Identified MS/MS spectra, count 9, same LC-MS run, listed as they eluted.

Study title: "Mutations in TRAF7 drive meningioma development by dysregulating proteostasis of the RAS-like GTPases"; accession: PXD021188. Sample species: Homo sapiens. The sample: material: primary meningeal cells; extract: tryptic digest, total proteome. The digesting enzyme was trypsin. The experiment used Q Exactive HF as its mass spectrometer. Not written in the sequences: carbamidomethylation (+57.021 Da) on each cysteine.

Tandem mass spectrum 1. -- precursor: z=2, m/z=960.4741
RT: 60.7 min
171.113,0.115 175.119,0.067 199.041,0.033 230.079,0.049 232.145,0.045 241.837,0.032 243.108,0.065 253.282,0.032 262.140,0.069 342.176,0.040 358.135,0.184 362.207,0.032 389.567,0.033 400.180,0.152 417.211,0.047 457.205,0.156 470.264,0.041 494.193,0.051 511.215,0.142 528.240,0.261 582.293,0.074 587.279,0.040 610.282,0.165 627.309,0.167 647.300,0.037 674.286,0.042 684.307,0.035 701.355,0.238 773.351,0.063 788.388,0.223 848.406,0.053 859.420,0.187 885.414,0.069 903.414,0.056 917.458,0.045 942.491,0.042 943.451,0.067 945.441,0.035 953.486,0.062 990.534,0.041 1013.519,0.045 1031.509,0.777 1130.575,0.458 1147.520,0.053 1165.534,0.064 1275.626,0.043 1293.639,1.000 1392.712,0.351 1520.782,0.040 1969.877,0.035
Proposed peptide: AVDNQVYVATASPARDDK
Reliability: 99%
Not ruled out: none found
Elemental formula: C81H130N24O30
Precursor error: -2.5 ppm
From protein: Omega-amidase NIT2 (NIT2, Q9NQR4)
Ion assignments:
- 1293.639: y12
- 1031.509: y10
- 1130.575: y11
- 1392.712: y13
- 528.240: b5
- 701.355: y6
- 788.388: y7
- 859.420: y8
- 358.135: internal-DNQ
- 627.309: b6
- 610.282: b6-NH3
- 457.205: internal-VDNQ
- 400.180: b4
- 511.215: b5-NH3
- 171.113: b2
- 262.140: y2
- 943.451: b9-NH3
- 243.108: internal-NQ
- 773.351: b7-NH3
- 230.079: internal-DN
- 1275.626: y12-H2O
- 587.279: y5-NH3
- 342.176: internal-NQV
- 362.207: internal-VYV

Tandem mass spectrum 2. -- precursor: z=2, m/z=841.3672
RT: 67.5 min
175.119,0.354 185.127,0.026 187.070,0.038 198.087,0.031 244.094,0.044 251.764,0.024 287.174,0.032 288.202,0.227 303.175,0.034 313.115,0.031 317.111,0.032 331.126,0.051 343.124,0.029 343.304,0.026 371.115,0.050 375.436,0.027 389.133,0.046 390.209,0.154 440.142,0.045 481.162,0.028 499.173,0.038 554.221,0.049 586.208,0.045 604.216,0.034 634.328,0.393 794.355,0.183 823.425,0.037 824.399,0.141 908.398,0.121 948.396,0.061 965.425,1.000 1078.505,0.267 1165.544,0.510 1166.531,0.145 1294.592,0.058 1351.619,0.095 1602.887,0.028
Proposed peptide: AGSDGESIGNCPFSQR
Reliability: 99%
Not ruled out: none found
Elemental formula: C67H104N22O27S
Precursor error: +2.2 ppm
From protein: Chloride intracellular channel protein 4 (CLIC4, Q9Y696)
Ion assignments:
- 965.425: y8
- 1165.544: y10
- 634.328: y5
- 175.119: y1
- 1078.505: y9
- 794.355: y6
- 390.209: y3
- 908.398: y7
- 1351.619: y12
- 948.396: y8-NH3
- 1294.592: y11
- 331.126: b4
- 389.133: internal-SDGE
- 586.208: b7-H2O
- 187.070: internal-GE
- 499.173: b6-H2O
- 303.175: y2
- 604.216: b7
- 317.111: internal-GSDG
- 313.115: b4-H2O
- 198.087: b3-H2O

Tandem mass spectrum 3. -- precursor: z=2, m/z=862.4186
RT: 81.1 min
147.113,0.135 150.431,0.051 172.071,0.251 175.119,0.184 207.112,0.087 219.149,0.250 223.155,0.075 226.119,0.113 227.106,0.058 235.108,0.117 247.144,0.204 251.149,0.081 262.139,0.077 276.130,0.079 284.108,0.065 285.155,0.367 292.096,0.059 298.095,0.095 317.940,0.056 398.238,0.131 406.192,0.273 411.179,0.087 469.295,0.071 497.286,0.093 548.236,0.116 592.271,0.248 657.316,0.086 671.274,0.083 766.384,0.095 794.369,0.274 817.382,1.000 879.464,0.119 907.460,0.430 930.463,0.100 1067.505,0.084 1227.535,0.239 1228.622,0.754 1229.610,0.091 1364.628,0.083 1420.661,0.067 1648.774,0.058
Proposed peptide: FVIHCHIPQWGSDK
Reliability: 99%
Not ruled out: none found
Elemental formula: C79H114N22O20S
Precursor error: -4.3 ppm
From protein: Core histone macro-H2A.2 (MACROH2A2, Q9P0M6)
Ion assignments:
- 817.382: y7
- 907.460: b7
- 794.369: b6
- 406.192: y4
- 219.149: a2
- 592.271: y5
- 247.144: b2
- 147.113: y1
- 879.464: a7
- 548.236: internal-IHCH
- 226.119: internal-PQ
- 930.463: y8
- 766.384: a6
- 298.095: internal-HC
- 497.286: b4
- 411.179: internal-IHC
- 657.316: b5
- 671.274: internal-PQWGSD
- 251.149: internal-IH
- 262.139: y2
- 223.155: internal-IH-CO

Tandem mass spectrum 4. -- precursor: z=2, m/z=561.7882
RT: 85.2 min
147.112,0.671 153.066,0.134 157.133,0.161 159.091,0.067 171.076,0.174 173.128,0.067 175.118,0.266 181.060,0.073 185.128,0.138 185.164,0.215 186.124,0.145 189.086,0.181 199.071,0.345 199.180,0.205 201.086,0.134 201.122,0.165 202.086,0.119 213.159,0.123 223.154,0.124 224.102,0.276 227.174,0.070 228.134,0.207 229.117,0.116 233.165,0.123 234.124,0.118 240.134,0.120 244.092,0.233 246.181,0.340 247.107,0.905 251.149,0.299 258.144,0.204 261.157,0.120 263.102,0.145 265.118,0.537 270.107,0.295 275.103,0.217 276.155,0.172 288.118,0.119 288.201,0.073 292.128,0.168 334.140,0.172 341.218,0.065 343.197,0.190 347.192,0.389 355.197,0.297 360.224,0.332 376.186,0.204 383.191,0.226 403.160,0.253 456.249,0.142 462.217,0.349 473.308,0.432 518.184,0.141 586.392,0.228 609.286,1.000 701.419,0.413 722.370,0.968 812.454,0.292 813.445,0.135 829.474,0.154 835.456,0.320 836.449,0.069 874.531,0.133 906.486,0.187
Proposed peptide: ESALLFDAEK
Reliability: 99%
Not ruled out: none found
Elemental formula: C50H79N11O18
Precursor error: +1.2 ppm
From protein: Endoplasmic reticulum aminopeptidase 1 (ERAP1, Q9NZ08)
Ion assignments:
- 609.286: y5
- 722.370: y6
- 147.112: y1
- 347.192: y3
- 462.217: y4
- 199.071: b2-H2O
- 835.456: y7
- 270.107: b3-H2O
- 383.191: b4-H2O
- 376.186: internal-LFD
- 258.144: y2-H2O
- 906.486: y8
- 189.086: a2
- 276.155: y2
- 334.140: internal-FDA
- 288.118: b3

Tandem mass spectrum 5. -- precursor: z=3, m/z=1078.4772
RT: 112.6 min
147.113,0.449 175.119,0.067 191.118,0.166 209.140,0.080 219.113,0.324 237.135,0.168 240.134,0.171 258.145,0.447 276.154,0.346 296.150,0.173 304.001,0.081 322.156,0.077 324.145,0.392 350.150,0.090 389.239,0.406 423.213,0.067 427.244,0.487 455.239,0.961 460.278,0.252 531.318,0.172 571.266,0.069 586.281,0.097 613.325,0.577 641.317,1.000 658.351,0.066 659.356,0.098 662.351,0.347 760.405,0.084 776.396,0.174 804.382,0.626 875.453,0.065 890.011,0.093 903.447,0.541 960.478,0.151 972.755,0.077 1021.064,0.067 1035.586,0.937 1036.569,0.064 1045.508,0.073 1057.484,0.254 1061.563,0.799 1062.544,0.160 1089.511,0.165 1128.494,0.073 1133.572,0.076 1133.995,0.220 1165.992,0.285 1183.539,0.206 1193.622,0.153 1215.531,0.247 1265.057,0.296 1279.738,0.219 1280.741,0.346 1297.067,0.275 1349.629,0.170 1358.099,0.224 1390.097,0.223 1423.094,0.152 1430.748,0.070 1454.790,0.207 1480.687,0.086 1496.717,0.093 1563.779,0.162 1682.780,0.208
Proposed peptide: AFVHWYVGEGM[Oxidation]EEGEFSEAREDMAALEK
Reliability: 99%
Not ruled out: none found
Elemental formula: C142H205N35O48S2
Precursor error: -0.6 ppm
Ion assignments:
- 641.317: b5
- 455.239: b4
- 804.382: b6
- 613.325: a5
- 903.447: b7
- 427.244: a4
- 147.113: y1
- 258.145: y2-H2O
- 389.239: y3
- 324.145: internal-HW
- 662.351: y6
- 276.154: y2
- 219.113: b2
- 1265.057: y23-CH4SO++
- 1165.992: y21++
- 1297.067: y23++
- 460.278: y4
- 1215.531: y22++
- 1358.099: y24-CH4SO++
- 1390.097: y24++
- 1133.995: y21-CH4SO++
- 1682.780: y15
- 296.150: internal-HW-CO
- 531.318: y5
- 1349.629: y12
- 237.135: internal-VH
- 191.118: a2
- 1089.511: b9
- 1062.544: y9
- 1423.094: b25++
- 960.478: b8
- 586.281: internal-VHWY
- 1496.717: y13
- 350.150: internal-WY
- 209.140: internal-VH-CO
- 322.156: internal-WY-CO
- 972.755: y25+++
- 1133.572: y10
- 1128.494: y20-H2O++
- 1045.508: y9-NH3
- 423.213: internal-VHW
- 875.453: a7

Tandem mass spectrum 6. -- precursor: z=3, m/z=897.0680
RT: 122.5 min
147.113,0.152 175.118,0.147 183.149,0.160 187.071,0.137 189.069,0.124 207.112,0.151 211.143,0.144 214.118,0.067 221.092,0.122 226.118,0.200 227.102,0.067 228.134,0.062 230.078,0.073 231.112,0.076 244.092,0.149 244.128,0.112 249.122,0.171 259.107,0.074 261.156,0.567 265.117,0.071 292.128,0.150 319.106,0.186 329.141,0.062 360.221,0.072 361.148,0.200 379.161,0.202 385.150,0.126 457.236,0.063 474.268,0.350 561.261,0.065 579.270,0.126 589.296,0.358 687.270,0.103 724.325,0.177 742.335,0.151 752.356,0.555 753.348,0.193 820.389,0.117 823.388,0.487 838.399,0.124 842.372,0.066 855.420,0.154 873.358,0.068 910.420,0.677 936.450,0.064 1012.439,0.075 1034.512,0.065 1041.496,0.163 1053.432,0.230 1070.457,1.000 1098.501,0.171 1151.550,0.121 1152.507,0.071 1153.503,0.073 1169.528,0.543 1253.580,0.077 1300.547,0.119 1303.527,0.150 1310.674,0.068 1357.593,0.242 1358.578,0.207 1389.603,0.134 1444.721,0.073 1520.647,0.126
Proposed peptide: YTNLSYIGEGAYGMVCSAYDNVNK
Reliability: 99%
Not ruled out: none found
Elemental formula: C117H173N29O40S2
Precursor error: -0.5 ppm
From protein: Mitogen-activated protein kinase 1 (MAPK1, P28482)
Ion assignments:
- 1070.457: y9
- 910.420: y8
- 261.156: y2
- 752.356: y6
- 1169.528: b11
- 823.388: y7
- 589.296: y5
- 474.268: y4
- 1357.593: y12
- 1053.432: y9-NH3
- 379.161: b3
- 361.148: b3-H2O
- 319.106: internal-CSA
- 724.325: b6-H2O
- 1098.501: b10
- 1041.496: b9
- 855.420: b7
- 147.113: y1
- 742.335: b6
- 292.128: internal-GAY
- 244.092: internal-GEG
- 187.071: internal-GE
- 1389.603: b13
- 1520.647: b14
- 579.270: b5
- 838.399: b7-NH3
- 189.069: internal-GM
- 221.092: internal-YG
- 1151.550: b11-H2O
- 1300.547: y11
- 244.128: y2-NH3
- 1153.503: b11-NH3 iso1
- 360.221: y3
- 1152.507: b11-NH3
- 265.117: b2
- 214.118: internal-NV
- 561.261: b5-H2O
- 457.236: y4-NH3
- 329.141: internal-DNV
- 228.134: internal-NL

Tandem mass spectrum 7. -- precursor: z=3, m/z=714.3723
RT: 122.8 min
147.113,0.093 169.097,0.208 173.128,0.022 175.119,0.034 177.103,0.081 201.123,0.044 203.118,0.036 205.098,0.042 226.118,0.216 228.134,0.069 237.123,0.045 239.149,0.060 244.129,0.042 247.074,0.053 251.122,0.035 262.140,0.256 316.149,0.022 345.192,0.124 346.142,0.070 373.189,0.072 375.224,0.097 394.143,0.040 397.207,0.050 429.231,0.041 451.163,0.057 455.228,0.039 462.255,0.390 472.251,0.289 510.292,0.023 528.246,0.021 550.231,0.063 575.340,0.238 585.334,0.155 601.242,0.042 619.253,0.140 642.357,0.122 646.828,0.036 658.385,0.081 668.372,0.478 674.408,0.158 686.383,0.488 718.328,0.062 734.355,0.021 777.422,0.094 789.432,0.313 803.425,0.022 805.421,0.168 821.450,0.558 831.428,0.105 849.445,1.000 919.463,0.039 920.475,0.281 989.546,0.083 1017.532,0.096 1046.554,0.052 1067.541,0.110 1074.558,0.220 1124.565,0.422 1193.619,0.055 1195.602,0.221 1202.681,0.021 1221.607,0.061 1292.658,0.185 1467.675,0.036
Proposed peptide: VRTDITYPAGFMDVISIDK
Reliability: 99%
Not ruled out: none found
Elemental formula: C96H153N23O30S
Precursor error: +3.6 ppm
From protein: Small ribosomal subunit protein eS4, X isoform (RPS4X, P62701)
Ion assignments:
- 849.445: b7
- 821.450: a7
- 686.383: b6
- 668.372: b6-H2O
- 1124.565: y10
- 462.255: y4
- 789.432: y7
- 472.251: b4
- 920.475: y8
- 262.140: y2
- 575.340: y5
- 1195.602: y11
- 1074.558: b10
- 226.118: internal-PAG
- 169.097: internal-PA
- 1292.658: y12
- 674.408: y6
- 585.334: b5
- 619.253: internal-PAGFMD
- 1067.541: y9
- 831.428: b7-H2O
- 375.224: y3
- 1017.532: b9
- 147.113: y1
- 989.546: a9
- 177.103: internal-GF-CO
- 658.385: a6
- 373.189: internal-PAGF
- 346.142: internal-MDV
- 239.149: b2-NH3
- 451.163: internal-GFMD
- 247.074: internal-MD
- 201.123: internal-IS
- 244.129: y2-H2O
- 205.098: internal-GF
- 429.231: internal-ISID
- 394.143: internal-FMD
- 455.228: b4-NH3
- 646.828: y12++
- 316.149: internal-SID
- 173.128: internal-IS-CO
- 734.355: b13++

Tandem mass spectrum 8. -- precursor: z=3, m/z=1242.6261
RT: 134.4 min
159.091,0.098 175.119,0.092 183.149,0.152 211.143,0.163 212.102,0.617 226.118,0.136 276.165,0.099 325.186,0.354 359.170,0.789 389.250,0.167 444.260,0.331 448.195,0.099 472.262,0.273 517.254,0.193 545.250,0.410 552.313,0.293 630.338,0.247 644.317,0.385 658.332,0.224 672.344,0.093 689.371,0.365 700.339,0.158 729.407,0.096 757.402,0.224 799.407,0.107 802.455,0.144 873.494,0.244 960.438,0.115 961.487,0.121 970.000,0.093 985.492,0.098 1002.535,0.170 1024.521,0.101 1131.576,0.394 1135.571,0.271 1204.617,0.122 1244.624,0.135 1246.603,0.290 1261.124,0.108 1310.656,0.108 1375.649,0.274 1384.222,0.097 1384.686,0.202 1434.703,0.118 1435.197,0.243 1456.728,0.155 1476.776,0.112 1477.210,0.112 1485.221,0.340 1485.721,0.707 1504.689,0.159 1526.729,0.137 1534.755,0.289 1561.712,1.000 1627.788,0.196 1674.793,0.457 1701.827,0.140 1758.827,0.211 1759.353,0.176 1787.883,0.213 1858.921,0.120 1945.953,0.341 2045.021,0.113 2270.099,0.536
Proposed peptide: IPNFWVTTFVNHPQVSALLGEEDEEALHYLTR
Reliability: 99%
Not ruled out: none found
Elemental formula: C171H253N43O51
Precursor error: +1.0 ppm
From protein: Protein SET (SET, Q01105)
Ion assignments:
- 1561.712: y13
- 359.170: internal-PNF
- 1485.721: y26++ iso1
- 212.102: internal-PN
- 2270.099: y20
- 1674.793: y14
- 545.250: internal-PNFW
- 1131.576: y9
- 644.317: internal-PNFWV
- 689.371: y5
- 325.186: b3
- 1945.953: y17
- 1485.221: y26++
- 444.260: a4
- 552.313: y4
- 1246.603: y10
- 1534.755: y27++
- 1375.649: y11
- 472.262: b4
- 1135.571: y20++
- 630.338: a5
- 873.494: y7
- 1435.197: y25++ iso1
- 757.402: b6
- 658.332: b5
- 1787.883: y15
- 1627.788: y28++
- 1002.535: y8
- 389.250: y3
- 211.143: b2
- 1504.689: y12
- 1456.728: b12
- 183.149: a2
- 802.455: y6
- 226.118: internal-PQ
- 961.487: b17-NH3++
- 1858.921: y16
- 1434.703: y25++
- 2045.021: y18
- 1261.124: y22++
- 1310.656: y23++
- 448.195: internal-NFW
- 276.165: y2
- 985.492: y8-NH3
- 159.091: imm. W
- 729.407: a6
- 970.000: b17++
- 672.344: y5-NH3
- 175.119: y1

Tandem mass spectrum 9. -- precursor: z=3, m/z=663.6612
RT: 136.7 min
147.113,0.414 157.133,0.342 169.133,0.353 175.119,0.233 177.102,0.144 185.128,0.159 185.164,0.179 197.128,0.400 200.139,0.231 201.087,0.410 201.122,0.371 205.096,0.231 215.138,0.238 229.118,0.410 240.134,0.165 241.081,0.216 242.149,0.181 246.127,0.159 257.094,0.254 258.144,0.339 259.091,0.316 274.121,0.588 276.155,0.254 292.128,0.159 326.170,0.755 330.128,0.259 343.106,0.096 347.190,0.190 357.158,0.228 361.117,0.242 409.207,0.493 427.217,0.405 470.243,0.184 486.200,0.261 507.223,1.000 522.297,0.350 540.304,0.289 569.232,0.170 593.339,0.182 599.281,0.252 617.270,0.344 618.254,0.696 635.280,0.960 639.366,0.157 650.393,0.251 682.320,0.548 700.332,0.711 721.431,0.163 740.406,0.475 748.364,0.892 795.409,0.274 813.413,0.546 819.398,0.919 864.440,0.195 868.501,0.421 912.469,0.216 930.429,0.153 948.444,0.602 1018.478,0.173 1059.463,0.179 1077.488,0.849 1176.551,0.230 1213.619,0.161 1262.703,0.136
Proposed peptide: ICPVETLVEEAIQCAEK
Reliability: 99%
Not ruled out: none found
Elemental formula: C84H141N21O30S2
Precursor error: +1.2 ppm
From protein: Enoyl-CoA hydratase, mitochondrial (ECHS1, P30084)
Ion assignments:
- 507.223: y4
- 635.280: y5
- 819.398: y7
- 748.364: y6
- 1077.488: y9
- 326.170: internal-PVE
- 700.332: b6
- 618.254: y5-NH3
- 948.444: y8
- 274.121: b2
- 682.320: b6-H2O
- 813.413: b7
- 147.113: y1
- 201.087: internal-EA
- 229.118: internal-VE
- 427.217: internal-PVET
- 197.128: internal-PV
- 201.122: internal-VE-CO
- 169.133: internal-PV-CO
- 617.270: y5-H2O
- 157.133: internal-AI-CO
- 258.144: y2-H2O
- 259.091: internal-EE
- 540.304: internal-PVETL
- 795.409: b7-H2O
- 486.200: internal-CPVE
- 330.128: internal-EEA
- 276.155: y2
- 599.281: b5
- 361.117: internal-CAE
- 215.138: internal-TL
- 1176.551: y10
- 357.158: internal-CPV
- 241.081: internal-EE-H2O
- 347.190: y3
- 470.243: b4
- 242.149: internal-IQ
- 1059.463: y9-H2O
- 246.127: a2
- 185.128: internal-AI
- 639.366: internal-PVETLV
- 930.429: y8-H2O
- 343.106: internal-CAE-H2O